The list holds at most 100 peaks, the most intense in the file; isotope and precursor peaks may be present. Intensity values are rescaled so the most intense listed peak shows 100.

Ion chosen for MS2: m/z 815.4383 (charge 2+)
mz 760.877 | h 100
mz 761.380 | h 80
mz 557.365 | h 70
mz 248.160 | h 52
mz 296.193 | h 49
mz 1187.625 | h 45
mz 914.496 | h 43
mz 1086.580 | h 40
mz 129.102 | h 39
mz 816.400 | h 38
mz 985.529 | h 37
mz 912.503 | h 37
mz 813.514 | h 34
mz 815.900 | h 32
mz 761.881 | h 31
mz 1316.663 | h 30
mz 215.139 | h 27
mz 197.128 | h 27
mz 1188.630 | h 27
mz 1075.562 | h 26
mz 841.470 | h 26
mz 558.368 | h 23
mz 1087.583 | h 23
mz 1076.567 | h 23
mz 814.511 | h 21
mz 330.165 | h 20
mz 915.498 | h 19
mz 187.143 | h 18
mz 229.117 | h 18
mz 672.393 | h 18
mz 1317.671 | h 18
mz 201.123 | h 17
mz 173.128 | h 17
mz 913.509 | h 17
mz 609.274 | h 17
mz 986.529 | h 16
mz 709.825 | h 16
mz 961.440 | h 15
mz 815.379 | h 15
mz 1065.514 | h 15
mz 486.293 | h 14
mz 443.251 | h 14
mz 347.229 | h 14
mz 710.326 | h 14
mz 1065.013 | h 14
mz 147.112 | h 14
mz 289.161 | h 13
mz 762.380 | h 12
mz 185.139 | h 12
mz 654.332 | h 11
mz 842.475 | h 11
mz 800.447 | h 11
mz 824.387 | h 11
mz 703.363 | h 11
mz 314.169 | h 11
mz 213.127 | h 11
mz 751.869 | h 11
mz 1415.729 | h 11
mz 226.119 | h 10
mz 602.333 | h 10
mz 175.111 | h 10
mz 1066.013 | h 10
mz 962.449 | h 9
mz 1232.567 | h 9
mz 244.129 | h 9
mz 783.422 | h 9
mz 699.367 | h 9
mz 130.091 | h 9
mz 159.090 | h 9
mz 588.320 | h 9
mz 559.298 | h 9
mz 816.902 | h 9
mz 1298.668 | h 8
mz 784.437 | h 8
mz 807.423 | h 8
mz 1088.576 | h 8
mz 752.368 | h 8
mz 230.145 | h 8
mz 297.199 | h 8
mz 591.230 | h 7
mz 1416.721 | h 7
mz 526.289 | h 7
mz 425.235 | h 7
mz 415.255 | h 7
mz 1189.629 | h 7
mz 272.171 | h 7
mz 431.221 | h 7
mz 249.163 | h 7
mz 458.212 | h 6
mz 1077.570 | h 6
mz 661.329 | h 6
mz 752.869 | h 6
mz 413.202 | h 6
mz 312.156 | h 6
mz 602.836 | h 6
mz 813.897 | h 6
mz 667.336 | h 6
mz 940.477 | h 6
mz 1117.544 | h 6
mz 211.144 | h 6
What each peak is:
147.112  y1
248.160  y2
347.229  y3
557.365  y5
672.393  y6
800.447  y7
914.496  y8
985.529  y9
1086.580  y10
1187.625  y11
1316.663  y12
1415.729  y13
215.139  b2
443.251  b4
129.102  y1-18
230.145  y2-18
783.422  y7-17
1298.668  y12-18
699.367  y13-18^2
197.128  b2-18
296.193  b3-18
425.235  b4-18
526.289  b5-18
940.477  b9-18
187.143  a2
415.255  a4
173.128  internal TV-28
201.123  internal TV
211.144  internal PL
229.117  internal VE
312.156  internal TVE-18
330.165  internal TVE
249.163  y2 M+1
297.199  b3-18 M+1
558.368  y5 M+1
915.498  y8 M+1
986.529  y9 M+1
1087.583  y10 M+1
1188.630  y11 M+1
1189.629  y11 M+2
1317.671  y12 M+1
1416.721  y13 M+1
Ranking: {"LTVETTANQDPLVTK": "high"}
Chemical formula: C70H120N18O26 | Precursor mass error: -0.0 ppm | Matched intensity: 48% | Backbone bonds with an ion: 12 of 14 | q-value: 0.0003

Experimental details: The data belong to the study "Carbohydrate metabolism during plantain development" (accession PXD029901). The sample was obtained from Musa AAB Group. Experimental condition: material: fruit pulp; extract: phenol extraction, ammonium acetate precipitation, tryptic digest. Cleaved with trypsin. Analysis was carried out on Q Exactive.